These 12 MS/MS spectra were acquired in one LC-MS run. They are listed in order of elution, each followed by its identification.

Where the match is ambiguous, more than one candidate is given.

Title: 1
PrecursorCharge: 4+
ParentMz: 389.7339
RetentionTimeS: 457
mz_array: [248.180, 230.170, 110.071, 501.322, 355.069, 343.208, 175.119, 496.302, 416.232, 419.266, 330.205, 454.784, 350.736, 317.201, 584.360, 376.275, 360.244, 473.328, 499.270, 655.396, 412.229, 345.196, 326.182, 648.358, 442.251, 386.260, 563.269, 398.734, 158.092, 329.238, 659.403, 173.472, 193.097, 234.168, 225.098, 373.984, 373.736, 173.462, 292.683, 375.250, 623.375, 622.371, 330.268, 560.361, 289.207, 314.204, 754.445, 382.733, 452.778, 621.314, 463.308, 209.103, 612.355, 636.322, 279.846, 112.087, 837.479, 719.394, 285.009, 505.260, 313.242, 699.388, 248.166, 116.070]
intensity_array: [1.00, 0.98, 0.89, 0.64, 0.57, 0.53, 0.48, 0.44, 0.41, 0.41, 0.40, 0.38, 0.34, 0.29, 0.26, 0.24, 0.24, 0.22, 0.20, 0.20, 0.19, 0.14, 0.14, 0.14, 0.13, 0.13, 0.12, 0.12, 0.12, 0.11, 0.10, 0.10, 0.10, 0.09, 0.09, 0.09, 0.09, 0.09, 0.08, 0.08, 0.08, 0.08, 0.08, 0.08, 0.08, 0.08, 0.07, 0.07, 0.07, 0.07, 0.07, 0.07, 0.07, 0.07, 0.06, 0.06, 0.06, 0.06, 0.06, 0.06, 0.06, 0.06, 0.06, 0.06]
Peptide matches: {"(tmt)-SAIM(ox)AHK(tmt)PAR": 0.99}
Theoretical neutral mass: 1554.9070 Da | Mass error: -0.3 ppm | Intensity explained: 51% | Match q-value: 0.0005 | Species: Chaetomium thermophilum
Matched peaks:
tag ion 230.170
immonium H 110.071
b3 501.322
y3 343.208
y1 175.119
y5++ 419.266
y6++ 454.784
y4++ 350.736
b1 317.201
b4-CH4SO 584.360
a2 360.244
a3 473.328
b5-CH4SO 655.396
y3-NH3 326.182
b4 648.358
y1-NH3 158.092
precursor-CH4SO++++ 13C 373.984
precursor-CH4SO++++ 373.736
a1 289.207
y5+++ 279.846
immonium R-NH3 112.087
b5 719.394

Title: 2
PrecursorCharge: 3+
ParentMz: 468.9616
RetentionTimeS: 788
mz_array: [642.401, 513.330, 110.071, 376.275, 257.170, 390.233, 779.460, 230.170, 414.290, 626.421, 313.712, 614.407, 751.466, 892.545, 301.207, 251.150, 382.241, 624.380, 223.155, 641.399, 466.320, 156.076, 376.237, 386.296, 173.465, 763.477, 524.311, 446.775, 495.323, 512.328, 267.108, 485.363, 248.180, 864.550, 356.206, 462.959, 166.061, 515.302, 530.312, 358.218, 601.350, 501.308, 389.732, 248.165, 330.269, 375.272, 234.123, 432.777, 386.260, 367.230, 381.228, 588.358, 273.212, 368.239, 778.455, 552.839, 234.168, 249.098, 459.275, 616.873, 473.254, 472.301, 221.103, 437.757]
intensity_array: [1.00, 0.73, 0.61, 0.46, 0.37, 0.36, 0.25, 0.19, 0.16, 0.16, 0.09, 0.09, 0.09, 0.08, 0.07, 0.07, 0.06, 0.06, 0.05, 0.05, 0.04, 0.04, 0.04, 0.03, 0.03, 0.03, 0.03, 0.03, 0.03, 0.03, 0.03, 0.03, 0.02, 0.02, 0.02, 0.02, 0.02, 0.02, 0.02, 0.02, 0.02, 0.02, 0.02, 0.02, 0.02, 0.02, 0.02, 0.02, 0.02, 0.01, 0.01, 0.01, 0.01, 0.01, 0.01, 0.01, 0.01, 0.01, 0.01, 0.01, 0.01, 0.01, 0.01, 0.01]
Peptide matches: {"(tmt)-AIVEHLHK(tmt)": 0.99}
Theoretical neutral mass: 1403.8655 Da | Mass error: -1.8 ppm | Intensity explained: 88% | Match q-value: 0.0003 | Species: Chaetomium thermophilum
Matched peaks:
b4 642.401
y2 513.330
immonium H 110.071
y1 376.275
y2++ 257.170
b5++ 390.233
b5 779.460
tag ion 230.170
b2 414.290
y3 626.421
y3++ 313.712
a4 614.407
a5 751.466
b6 892.545
b1 301.207
internal HL 251.150
y4++ 382.241
internal HL-CO 223.155
a2 386.296
y4 763.477
b6++ 446.775
y2-H2O 495.323
internal EH 267.108
a3 485.363
a6 864.550
precursor-H2O+++ 462.959
b7++ 515.302
b5-H2O++ 381.228
a1 273.212
y7++ 552.839
internal EH-H2O 249.098
y5-H2O++ 437.757

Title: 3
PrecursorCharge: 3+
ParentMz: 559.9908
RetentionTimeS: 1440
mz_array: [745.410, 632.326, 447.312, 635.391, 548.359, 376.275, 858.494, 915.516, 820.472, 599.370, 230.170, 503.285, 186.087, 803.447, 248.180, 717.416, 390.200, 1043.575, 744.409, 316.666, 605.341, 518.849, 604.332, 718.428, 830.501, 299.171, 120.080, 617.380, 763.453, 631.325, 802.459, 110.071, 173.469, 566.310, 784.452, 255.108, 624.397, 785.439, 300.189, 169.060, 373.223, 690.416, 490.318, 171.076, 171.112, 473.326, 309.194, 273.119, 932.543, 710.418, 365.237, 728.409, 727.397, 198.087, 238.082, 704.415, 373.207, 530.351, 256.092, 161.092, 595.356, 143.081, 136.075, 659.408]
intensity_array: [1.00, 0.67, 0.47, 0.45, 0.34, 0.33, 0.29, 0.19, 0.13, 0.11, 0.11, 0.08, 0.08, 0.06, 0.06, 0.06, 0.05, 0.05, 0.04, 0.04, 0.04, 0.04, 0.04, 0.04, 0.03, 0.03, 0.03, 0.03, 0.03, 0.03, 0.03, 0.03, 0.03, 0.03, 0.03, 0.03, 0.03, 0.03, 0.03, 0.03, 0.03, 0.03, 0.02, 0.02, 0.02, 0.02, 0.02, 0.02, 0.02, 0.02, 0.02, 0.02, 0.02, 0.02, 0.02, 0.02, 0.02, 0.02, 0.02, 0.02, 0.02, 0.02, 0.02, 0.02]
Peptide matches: {"(tmt)-C(cam)LELLGQSTAK(tmt)": 0.99}
Theoretical neutral mass: 1676.9537 Da | Mass error: -1.9 ppm | Intensity explained: 82% | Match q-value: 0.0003 | Species: Chaetomium thermophilum
Matched peaks:
b4 745.410
b3 632.326
y2 447.312
y4 635.391
y3 548.359
y1 376.275
b5 858.494
b6 915.516
y6 820.472
tag ion 230.170
b2 503.285
internal GQ 186.087
y6-NH3 803.447
a4 717.416
b1 390.200
b7 1043.575
a3 604.332
a5 830.501
internal LGQ 299.171
y4-H2O 617.380
y5 763.453
y6-H2O 802.459
internal GQS-H2O 255.108
y5-H2O++ 373.223
internal LG 171.112
y4-H2O++ 309.194
internal GQS 273.119
b4-H2O 727.397
y3-H2O 530.351

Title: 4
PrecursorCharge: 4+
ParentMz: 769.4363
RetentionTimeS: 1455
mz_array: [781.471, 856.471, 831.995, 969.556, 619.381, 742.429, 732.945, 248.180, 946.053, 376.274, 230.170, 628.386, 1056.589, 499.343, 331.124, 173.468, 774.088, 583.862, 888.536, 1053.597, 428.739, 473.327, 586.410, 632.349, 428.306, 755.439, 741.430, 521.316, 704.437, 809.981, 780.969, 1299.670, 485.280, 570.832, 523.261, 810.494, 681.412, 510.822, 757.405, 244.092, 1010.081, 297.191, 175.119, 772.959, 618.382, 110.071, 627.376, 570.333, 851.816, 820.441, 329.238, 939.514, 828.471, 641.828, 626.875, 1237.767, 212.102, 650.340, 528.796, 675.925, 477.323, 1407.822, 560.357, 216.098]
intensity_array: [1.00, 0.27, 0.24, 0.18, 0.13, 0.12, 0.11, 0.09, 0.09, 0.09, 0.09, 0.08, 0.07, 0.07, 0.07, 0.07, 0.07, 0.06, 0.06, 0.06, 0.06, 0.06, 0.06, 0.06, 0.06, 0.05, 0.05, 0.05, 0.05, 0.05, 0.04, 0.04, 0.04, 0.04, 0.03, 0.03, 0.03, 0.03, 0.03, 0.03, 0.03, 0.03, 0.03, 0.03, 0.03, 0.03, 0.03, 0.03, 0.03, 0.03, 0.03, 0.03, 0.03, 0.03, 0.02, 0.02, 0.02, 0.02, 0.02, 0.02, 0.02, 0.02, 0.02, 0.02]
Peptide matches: {"(tmt)-VVAENNLSQDLTPGGIAGGGGRPVPIK(tmt)": 0.98}
Theoretical neutral mass: 3073.7290 Da | Mass error: -4.2 ppm | Intensity explained: 72% | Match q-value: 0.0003 | Species: Chaetomium thermophilum
Matched peaks:
y15++ 781.471
b6 856.471
y16++ 831.995
b7 969.556
y11++ 619.381
b5 742.429
y14++ 732.945
y18++ 946.053
y1 376.274
tag ion 230.170
b4 628.386
b8 1056.589
b3 499.343
internal SQD 331.124
y10++ 583.862
y17++ 888.536
y20++ 1053.597
y3 586.410
b2 428.306
y15+++ 521.316
y13++ 704.437
b10 1299.670
internal EN 244.092
y19++ 1010.081
y15-NH3++ 772.959
b1 329.238
a6 828.471
y11 1237.767
internal PGG 212.102
y12++ 675.925
internal SQ 216.098

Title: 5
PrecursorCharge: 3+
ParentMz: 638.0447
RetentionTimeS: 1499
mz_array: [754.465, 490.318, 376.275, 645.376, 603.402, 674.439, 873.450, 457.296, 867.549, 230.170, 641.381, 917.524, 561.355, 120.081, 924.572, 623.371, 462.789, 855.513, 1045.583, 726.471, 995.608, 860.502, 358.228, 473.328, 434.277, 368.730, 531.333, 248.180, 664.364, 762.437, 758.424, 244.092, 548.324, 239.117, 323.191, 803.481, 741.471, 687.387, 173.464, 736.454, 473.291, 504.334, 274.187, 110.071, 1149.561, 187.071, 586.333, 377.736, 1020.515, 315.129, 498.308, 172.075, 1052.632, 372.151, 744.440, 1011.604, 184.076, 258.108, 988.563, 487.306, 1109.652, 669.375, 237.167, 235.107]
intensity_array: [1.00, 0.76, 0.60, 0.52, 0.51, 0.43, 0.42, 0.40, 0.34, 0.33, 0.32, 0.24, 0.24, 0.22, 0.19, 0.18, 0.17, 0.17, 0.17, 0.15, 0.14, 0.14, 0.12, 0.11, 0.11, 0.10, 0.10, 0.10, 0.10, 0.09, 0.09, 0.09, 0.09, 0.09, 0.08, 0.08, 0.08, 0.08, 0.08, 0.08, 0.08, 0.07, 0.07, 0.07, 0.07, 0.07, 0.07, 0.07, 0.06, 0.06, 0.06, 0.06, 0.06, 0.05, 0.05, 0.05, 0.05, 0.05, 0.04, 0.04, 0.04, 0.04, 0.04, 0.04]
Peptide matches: {"(tmt)-QVPSLIGAGGEALNK(tmt)": 0.99}
Theoretical neutral mass: 1911.1195 Da | Mass error: -3.8 ppm | Intensity explained: 62% | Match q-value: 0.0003 | Species: Chaetomium thermophilum
Matched peaks:
b5 754.465
y2 490.318
y1 376.275
y3 603.402
y4 674.439
b2 457.296
b6 867.549
tag ion 230.170
b4 641.381
y7 917.524
b7 924.572
b4-H2O 623.371
y9 1045.583
a5 726.471
b8 995.608
y6 860.502
b1 358.228
internal GGE 244.092
y5 803.481
b5-H2O 736.454
y2-NH3 473.291
internal GE 187.071
internal AGGE 315.129
b9 1052.632
internal GEA 258.108
y8 988.563
b10 1109.652

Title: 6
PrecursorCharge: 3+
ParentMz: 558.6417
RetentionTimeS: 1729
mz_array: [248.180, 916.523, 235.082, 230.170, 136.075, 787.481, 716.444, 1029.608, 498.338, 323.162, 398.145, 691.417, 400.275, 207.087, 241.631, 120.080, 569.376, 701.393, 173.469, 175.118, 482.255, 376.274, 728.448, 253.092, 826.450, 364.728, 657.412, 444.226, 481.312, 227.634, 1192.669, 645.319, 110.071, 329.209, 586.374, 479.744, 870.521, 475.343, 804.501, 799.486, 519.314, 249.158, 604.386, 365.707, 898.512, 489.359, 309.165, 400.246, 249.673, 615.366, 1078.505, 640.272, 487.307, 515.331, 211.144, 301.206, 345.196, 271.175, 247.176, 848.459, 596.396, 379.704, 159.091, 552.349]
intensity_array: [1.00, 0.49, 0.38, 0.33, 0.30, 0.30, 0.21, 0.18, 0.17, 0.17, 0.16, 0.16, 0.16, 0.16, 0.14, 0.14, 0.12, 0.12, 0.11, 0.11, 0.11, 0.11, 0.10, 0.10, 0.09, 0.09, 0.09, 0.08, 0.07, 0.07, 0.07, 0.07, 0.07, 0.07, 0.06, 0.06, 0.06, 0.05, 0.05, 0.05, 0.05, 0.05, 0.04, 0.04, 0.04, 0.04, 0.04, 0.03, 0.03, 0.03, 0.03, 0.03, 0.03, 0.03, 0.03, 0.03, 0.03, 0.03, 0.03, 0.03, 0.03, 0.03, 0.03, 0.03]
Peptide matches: {"(tmt)-AVPVDDFGENLLR": 0.90}
Theoretical neutral mass: 1672.8987 Da | Mass error: +2.7 ppm | Intensity explained: 16% | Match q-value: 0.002 | Species: Chaetomium thermophilum
Matched peaks:
tag ion 230.170
b2 400.275
immonium F 120.080
y6 701.393
y1 175.118
b6 826.450
y9 1078.505
y4 515.331
b1 301.206
y2-NH3 271.175
y7 848.459
b4 596.396

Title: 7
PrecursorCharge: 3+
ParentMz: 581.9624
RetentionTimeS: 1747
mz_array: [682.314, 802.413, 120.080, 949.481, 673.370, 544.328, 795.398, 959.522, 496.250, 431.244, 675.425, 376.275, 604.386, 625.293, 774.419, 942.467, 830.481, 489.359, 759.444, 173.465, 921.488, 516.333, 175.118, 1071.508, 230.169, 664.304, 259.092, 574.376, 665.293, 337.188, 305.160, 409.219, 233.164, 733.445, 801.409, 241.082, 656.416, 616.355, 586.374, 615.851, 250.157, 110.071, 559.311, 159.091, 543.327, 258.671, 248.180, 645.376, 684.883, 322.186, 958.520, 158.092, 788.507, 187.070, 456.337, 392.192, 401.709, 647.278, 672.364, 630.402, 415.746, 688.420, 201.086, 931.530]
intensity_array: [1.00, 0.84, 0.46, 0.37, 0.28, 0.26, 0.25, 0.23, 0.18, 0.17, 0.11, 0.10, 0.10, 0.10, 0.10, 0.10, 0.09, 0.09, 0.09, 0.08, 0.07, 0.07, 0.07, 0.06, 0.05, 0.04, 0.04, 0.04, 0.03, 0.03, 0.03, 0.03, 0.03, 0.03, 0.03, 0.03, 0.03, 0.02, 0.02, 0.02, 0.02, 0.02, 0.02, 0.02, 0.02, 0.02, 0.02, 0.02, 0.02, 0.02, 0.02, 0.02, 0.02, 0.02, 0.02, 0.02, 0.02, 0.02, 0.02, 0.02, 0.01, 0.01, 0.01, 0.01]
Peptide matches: {"(tmt)-SNIEEFIGESSFR": 0.99}
Theoretical neutral mass: 1742.8678 Da | Mass error: -1.4 ppm | Intensity explained: 76% | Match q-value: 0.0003 | Species: Chaetomium thermophilum
Matched peaks:
y6 682.314
b5 802.413
immonium F 120.080
b6 949.481
b4 673.370
b3 544.328
y7 795.398
y4 496.250
b2 431.244
y5 625.293
a5 774.419
y8 942.467
a6 921.488
a3 516.333
y1 175.118
y9 1071.508
tag ion 230.169
y6-H2O 664.304
internal EE 259.092
y6-NH3 665.293
y2-NH3 305.160
y3 409.219
internal EE-H2O 241.082
a4 645.376
y2 322.186
y1-NH3 158.092
internal GE 187.070
y3-NH3 392.192

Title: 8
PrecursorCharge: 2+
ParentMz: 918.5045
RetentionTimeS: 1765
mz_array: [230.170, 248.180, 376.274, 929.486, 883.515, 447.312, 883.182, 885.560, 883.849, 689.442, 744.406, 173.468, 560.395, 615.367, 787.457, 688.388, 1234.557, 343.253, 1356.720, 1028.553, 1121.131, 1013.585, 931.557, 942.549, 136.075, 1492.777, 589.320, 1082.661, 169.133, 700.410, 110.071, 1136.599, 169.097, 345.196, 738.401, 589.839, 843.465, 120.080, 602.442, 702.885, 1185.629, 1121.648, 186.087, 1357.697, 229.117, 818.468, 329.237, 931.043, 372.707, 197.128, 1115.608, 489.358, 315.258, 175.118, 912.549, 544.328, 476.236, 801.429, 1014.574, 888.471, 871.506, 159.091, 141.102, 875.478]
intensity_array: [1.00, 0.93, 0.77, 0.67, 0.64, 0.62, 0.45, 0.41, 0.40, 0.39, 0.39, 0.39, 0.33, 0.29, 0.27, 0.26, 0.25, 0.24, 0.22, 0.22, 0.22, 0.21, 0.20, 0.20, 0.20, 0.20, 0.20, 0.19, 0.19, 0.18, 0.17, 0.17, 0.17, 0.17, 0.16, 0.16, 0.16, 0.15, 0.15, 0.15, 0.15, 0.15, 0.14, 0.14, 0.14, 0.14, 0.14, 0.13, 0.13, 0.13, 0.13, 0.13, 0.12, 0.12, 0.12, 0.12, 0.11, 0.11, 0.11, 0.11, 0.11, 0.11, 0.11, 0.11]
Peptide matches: {"(tmt)-ILEDGMAC(cam)DIIK(tmt)": 0.90}
Theoretical neutral mass: 1834.9938 Da | Mass error: +0.3 ppm | Intensity explained: 20% | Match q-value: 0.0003 | Species: Chaetomium thermophilum
Matched peaks:
tag ion 230.170
y1 376.274
b9 1234.557
b1 343.253
b4 700.410
y8 1136.599
y3 602.442
y2 489.358
a1 315.258
b6 888.471

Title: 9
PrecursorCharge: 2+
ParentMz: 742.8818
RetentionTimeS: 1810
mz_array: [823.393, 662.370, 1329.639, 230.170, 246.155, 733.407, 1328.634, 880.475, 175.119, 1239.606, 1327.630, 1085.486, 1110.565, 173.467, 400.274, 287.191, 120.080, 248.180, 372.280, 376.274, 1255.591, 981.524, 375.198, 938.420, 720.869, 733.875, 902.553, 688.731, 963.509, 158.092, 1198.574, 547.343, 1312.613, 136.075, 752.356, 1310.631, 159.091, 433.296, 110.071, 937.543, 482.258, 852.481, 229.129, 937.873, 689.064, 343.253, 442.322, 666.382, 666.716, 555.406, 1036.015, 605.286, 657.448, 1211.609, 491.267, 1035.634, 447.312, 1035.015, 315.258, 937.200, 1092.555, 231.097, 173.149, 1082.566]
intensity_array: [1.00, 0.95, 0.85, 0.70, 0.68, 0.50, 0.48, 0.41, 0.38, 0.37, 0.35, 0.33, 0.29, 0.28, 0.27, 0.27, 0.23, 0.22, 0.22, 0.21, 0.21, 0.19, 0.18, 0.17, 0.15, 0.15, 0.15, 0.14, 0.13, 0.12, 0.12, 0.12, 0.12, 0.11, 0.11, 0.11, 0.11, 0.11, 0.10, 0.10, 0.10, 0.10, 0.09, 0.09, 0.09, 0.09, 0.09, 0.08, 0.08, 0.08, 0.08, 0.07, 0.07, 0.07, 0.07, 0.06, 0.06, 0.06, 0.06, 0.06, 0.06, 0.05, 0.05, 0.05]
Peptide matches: {"(tmt)-GIFDAFTEEAR": 0.99}
Theoretical neutral mass: 1483.7510 Da | Mass error: -1.3 ppm | Intensity explained: 62% | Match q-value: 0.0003 | Species: Chaetomium thermophilum
Matched peaks:
y7 823.393
b4 662.370
tag ion 230.170
y2 246.155
b5 733.407
b6 880.475
y1 175.119
b9 1239.606
y9 1085.486
b8 1110.565
b2 400.274
b1 287.191
immonium F 120.080
a2 372.280
b7 981.524
y3 375.198
y8 938.420
precursor-H2O++ 733.875
b7-H2O 963.509
y1-NH3 158.092
y10 1198.574
b3 547.343
y6 752.356
a6 852.481
y2-NH3 229.129
y5 605.286
a9 1211.609
b8-H2O 1092.555
internal TE 231.097
a8 1082.566

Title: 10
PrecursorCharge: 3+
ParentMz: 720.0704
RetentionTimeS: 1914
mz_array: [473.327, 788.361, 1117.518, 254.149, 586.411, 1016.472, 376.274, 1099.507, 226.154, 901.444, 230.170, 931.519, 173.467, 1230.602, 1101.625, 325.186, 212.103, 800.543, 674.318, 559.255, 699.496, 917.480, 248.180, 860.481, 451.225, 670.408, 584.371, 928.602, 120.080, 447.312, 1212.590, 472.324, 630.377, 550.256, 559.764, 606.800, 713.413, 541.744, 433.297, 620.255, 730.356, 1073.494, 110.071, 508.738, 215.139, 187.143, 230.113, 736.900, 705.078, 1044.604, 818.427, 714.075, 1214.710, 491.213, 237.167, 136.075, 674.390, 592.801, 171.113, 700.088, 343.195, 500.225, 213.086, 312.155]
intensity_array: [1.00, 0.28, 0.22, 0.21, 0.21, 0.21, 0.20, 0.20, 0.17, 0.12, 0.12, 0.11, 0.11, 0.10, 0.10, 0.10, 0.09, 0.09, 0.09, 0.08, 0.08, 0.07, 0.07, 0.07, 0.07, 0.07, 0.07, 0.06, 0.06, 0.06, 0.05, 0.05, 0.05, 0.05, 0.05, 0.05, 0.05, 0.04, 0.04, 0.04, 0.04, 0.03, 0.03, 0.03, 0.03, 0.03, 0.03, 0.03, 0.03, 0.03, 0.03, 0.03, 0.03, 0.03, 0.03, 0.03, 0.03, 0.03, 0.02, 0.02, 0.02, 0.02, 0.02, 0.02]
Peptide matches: {"(tmt)-DVDDNLDTIQTLLPK(tmt)": 0.99}
Theoretical neutral mass: 2157.1935 Da | Mass error: -1.9 ppm | Intensity explained: 60% | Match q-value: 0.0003 | Species: Chaetomium thermophilum
Matched peaks:
y2 473.327
b5 788.361
b8 1117.518
y3 586.411
b7 1016.472
y1 376.274
b8-H2O 1099.507
b6 901.444
tag ion 230.170
b9 1230.602
internal TIQ-H2O 325.186
internal QT-H2O 212.103
y5 800.543
b4 674.318
y4 699.496
y6 928.602
b9-H2O 1212.590
internal TI 215.139
internal TI-CO 187.143
internal QT 230.113
y2++ 237.167
internal TIQ 343.195

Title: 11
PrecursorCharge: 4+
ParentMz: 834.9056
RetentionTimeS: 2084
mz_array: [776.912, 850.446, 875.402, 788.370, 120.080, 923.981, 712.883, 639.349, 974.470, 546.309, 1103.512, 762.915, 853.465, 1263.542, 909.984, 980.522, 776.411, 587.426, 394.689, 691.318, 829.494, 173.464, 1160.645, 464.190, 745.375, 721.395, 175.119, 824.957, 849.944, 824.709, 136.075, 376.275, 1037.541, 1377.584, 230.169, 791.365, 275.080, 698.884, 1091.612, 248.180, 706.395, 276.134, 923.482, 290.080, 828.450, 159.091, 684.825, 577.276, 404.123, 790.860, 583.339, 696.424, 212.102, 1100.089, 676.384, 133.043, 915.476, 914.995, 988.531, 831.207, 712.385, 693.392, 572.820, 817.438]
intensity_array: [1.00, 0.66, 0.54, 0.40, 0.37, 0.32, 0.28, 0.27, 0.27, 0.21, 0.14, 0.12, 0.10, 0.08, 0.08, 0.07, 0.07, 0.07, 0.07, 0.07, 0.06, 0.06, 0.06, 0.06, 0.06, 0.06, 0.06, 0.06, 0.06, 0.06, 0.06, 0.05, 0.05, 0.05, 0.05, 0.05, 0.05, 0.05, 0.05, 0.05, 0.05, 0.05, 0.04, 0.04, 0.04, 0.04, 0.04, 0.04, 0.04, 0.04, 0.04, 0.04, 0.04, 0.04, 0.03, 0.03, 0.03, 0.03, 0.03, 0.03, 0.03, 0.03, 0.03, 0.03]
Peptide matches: {"(tmt)-K(tmt)PEYDWFQFFLNC(cam)EVSPNLC(cam)ER": 0.99}
Theoretical neutral mass: 3335.6149 Da | Mass error: -6.5 ppm | Intensity explained: 77% | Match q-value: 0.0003 | Species: Chaetomium thermophilum
Matched peaks:
b8++ 776.912
b9++ 850.446
y7 875.402
y6 788.370
immonium F 120.080
b10++ 923.981
b7++ 712.883
b6++ 639.349
y8 974.470
b5++ 546.309
y9 1103.512
y10 1263.542
b11++ 980.522
b1 587.426
y6++ 394.689
y5 691.318
y3 464.190
y1 175.119
immonium Y 136.075
b12++ 1037.541
y11 1377.584
tag ion 230.169
internal NC(cam) 275.080
b5 1091.612
internal FQ 276.134
internal C(cam)E 290.080
immonium W 159.091
y4 577.276
internal NC(cam)E 404.123
internal PN 212.102
immonium C(cam) 133.043
b10-NH3++ 915.476

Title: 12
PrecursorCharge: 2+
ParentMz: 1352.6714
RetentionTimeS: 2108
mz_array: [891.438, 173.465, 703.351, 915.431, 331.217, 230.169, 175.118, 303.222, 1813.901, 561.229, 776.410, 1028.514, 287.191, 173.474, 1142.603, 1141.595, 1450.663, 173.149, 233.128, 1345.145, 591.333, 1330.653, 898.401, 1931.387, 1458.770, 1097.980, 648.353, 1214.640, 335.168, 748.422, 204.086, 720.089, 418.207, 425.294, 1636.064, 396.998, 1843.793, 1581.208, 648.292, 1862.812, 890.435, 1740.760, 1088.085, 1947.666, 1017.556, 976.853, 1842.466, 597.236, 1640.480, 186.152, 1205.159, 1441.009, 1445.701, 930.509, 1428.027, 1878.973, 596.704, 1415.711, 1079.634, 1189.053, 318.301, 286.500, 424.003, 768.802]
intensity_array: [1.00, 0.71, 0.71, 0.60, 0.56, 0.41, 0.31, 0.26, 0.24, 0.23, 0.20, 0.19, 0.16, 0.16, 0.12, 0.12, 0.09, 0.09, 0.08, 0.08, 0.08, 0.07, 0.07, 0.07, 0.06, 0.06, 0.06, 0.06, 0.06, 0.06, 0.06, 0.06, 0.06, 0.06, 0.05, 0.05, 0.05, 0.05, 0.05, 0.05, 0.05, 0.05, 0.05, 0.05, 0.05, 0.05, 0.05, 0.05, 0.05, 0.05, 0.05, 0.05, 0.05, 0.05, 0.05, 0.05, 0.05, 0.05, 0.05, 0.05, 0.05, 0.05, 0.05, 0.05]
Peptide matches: {"(tmt)-TPYGQDPEEGFLLLPDLNWDR": 0.99}
Theoretical neutral mass: 2703.3383 Da | Mass error: -3.7 ppm | Intensity explained: 62% | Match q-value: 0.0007 | Species: Chaetomium thermophilum
Matched peaks:
b6 891.438
y5 703.351
y7 915.431
b1 331.217
tag ion 230.169
y1 175.118
a1 303.222
y15 1813.901
internal PYGQD 561.229
b5 776.410
y8 1028.514
y9 13C 1142.603
y9 1141.595
b11 1450.663
b3 591.333
y7-NH3 898.401
y12 1458.770
b4 648.353
a5 748.422

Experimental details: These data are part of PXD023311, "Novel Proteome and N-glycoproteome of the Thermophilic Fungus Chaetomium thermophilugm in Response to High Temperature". The sample analysed here came from Thermochaetoides thermophila. Sample details: strain: CGMCC 3.17990; material: mycelium; medium: CCM medium; time: 3 days growth; temperature: 30, 50 and 55 °C mixed in one TMT set; fraction: 13. Protease for the digest: trypsin. Fragmentation: HCD; instrument: Q Exactive Plus.